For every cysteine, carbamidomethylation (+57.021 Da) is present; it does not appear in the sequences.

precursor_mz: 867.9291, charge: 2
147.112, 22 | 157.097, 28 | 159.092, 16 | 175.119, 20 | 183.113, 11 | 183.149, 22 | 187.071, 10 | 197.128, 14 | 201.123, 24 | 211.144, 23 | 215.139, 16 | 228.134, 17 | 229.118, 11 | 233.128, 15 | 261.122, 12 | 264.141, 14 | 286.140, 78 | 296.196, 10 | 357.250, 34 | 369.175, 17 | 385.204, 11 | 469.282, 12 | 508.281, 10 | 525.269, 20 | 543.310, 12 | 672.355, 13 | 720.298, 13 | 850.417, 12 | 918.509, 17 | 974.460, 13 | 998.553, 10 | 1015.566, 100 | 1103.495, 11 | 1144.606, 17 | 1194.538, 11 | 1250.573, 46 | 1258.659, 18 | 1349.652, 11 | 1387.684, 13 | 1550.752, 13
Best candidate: SPYENEPPITVFWR
Confidence in the match: 0.99
Alternatives: none
PTMs: none; Elemental formula: C82H115N19O23; Theoretical neutral mass: 1733.8413 Da; Mass error: +1.3 ppm; Bond coverage: 7 of 13; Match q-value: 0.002; Source protein: Proton-coupled zinc antiporter SLC30A9, mitochondrial (g.15190, A0A1B6GDF3)
Matched peaks: a2 157.097; imm W 159.092; y1 175.119; y8++ 508.281; y7 918.509; y8-NH3 998.553; y8 1015.566; y9 1144.606; y10 1258.659; y11 1387.684; y12 1550.752

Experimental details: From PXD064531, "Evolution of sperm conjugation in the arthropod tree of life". Conditions of this sample: organism: Cuerna striata; material: spermatostyles (pooled from several males); extract: SDS-PAGE gel slice, in-gel tryptic digest; fraction: gel slice 3. The digestion used trypsin. Source instrument: Orbitrap Fusion Lumos.